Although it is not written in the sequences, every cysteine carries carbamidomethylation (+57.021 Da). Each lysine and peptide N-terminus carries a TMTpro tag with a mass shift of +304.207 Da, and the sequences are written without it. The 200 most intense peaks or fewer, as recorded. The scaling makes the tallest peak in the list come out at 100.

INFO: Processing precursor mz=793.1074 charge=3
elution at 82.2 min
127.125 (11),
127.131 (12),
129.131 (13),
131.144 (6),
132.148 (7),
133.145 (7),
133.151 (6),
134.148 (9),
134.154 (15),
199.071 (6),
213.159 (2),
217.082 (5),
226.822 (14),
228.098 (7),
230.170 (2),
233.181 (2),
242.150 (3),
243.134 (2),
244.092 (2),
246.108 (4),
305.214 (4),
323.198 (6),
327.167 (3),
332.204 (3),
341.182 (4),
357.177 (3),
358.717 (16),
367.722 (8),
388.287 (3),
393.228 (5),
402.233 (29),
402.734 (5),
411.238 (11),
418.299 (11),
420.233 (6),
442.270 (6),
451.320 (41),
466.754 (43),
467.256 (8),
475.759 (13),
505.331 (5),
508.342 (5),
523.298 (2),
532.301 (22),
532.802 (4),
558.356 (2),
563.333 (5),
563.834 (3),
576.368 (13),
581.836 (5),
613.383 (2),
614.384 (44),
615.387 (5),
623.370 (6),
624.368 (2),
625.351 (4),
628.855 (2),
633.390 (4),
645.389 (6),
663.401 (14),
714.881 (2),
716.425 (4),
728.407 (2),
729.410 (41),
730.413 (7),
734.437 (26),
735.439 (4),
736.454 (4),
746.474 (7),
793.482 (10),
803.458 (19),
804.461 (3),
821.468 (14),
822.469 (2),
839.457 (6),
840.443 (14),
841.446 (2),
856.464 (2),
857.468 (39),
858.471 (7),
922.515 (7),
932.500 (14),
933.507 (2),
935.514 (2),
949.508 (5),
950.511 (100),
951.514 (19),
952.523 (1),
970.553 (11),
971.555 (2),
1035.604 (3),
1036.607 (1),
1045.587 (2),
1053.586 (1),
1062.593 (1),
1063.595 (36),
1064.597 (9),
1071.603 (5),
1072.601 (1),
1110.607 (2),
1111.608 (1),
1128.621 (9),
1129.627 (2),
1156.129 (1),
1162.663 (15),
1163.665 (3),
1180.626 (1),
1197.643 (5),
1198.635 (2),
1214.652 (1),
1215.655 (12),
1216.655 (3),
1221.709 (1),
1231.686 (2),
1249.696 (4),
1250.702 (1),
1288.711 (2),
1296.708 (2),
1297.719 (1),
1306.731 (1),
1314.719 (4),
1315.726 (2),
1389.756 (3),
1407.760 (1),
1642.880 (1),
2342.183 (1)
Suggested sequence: ISASASEIVSGTLQDYK (confident, 99%)
Modified residues: only the fixed ones
Calculated mass: 2376.3034 Da
Matched intensity: 72%
Source protein: Tail-specific protease (prc, Q6MP94)
Residues: 454-470
Neutral mass: 2376.300 Da
Fragment assignments: 950.511 [b_7] | 614.384 [y_2] | 451.320 [y_1] | 729.410 [y_3] | 857.468 [y_4] | 1063.595 [b_8] | 734.437 [b_5] | 951.514 [b_7 iso1] | 803.458 [b_6-H2O] | 1162.663 [b_9] | 134.154 [reporter ion] | 821.468 [b_6] | 663.401 [b_4] | 840.443 [y_4-NH3] | 932.500 [b_7-H2O] | 576.368 [b_3] | 129.131 [reporter ion] | 1215.655 [y_8] | 127.131 [reporter ion] | 970.553 [y_5] | 127.125 [reporter ion] | 418.299 [b_1] | 134.148 [reporter ion] | 1064.597 [b_8 iso1] | 1128.621 [y_7] | 133.145 [reporter ion] | 730.413 [y_3 iso1] | 858.471 [y_4 iso1] | 922.515 [a_7] | 132.148 [reporter ion] | 228.098 [SAS-H2O internal] | 131.144 [reporter ion] | 199.071 [SE-H2O internal] | 133.151 [reporter ion] | 420.233 [y_4-H2O++] | 839.457 [y_4-H2O] | 645.389 [b_4-H2O] | 1197.643 [y_8-H2O] | 1071.603 [y_6] | 615.387 [y_2 iso1] | 505.331 [b_2] | 217.082 [SE internal] | 246.108 [SAS internal] | 735.439 [b_5 iso1] | 1314.719 [y_9] | 1249.696 [b_10] | 305.214 [cleaved tag] | 716.425 [b_5-H2O] | 1163.665 [b_9 iso1] | 804.461 [b_6-H2O iso1] | 1035.604 [a_8] | 1389.756 [b_12-H2O] | 357.177 [LQD internal] | 1216.655 [y_8 iso1] | 242.150 [LQ internal] | 933.507 [b_7-H2O iso1] | 244.092 [QD internal] | 1110.607 [y_7-H2O] | 822.469 [b_6 iso1] | 841.446 [y_4-NH3 iso1] | 558.356 [b_3-H2O] | 1129.627 [y_7 iso1] | 213.159 [IV internal] | 1296.708 [y_9-H2O] | 971.555 [y_5 iso1] | 1231.686 [b_10-H2O] | 243.134 [EI internal] | 1045.587 [b_8-H2O] | 1315.726 [y_9 iso1] | 1288.711 [b_11-H2O] | 1407.760 [b_12] | 1072.601 [y_6 iso1] | 1297.719 [y_9-H2O iso1] | 1111.608 [y_7-H2O iso1] | 1250.702 [b_10 iso1] | 952.523 [b_7 iso2] | 1036.607 [a_8 iso1] | 1053.586 [y_6-H2O] | 1221.709 [a_10]

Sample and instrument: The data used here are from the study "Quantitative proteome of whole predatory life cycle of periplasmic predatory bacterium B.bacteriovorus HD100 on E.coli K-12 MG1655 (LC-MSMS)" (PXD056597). Sample source (organism): Bdellovibrio bacteriovorus HD100. Conditions of this sample: strain: HD100 and K-12 MG1655; material: cell pellet; genotype: wild type; medium: Ca/HEPES buffer. The sample was digested using trypsin. The data come from Orbitrap Fusion Lumos.